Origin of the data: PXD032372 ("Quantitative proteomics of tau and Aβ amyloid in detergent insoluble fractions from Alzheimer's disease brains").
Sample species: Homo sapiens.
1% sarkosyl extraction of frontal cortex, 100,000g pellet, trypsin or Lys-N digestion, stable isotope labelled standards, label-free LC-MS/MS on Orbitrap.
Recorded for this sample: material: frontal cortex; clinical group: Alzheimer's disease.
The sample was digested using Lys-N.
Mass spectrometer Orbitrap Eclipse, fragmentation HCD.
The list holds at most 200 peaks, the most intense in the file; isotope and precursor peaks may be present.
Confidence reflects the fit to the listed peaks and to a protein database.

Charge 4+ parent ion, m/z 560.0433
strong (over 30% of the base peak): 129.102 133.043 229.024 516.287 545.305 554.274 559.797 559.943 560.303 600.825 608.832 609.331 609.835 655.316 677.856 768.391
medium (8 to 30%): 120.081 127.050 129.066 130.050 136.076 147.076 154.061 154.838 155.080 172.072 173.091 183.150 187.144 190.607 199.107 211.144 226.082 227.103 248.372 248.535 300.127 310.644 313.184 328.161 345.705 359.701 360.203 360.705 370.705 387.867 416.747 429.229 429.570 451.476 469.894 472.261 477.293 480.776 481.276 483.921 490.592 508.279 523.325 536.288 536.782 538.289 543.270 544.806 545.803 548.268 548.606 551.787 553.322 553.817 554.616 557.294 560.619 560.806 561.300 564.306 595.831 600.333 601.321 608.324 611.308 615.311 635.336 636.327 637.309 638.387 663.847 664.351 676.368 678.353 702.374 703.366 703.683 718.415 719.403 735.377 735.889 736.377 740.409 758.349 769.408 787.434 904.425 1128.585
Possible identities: {"KGGHSSTLPESFENKPSKPIP": "probable"}
Explained intensity: 17% | Source protein: Ankyrin repeat and sterile alpha motif domain-containing protein 1B (ANKS1B, Q7Z6G8) | Location: 1194-1214 | Species: Homo sapiens | Precursor neutral mass: 2236.144 Da | Residues the ladder does not order: G2-H4, P9-K15, P16-P21
Fragment ions: 120.081 immonium F, 190.607 b4++, 211.144 y2-H2O+, 328.161 b7++, 490.592 y13+++, 523.325 y5-H2O+, 554.274 b6+, 637.309 b7-H2O+, 638.387 y6+, 655.316 b7+, 677.856 y12-H2O++, 678.353 y12-H2O++ M+1, 703.683 y20+++, 735.377 y13++, 740.409 a8+, 768.391 b8+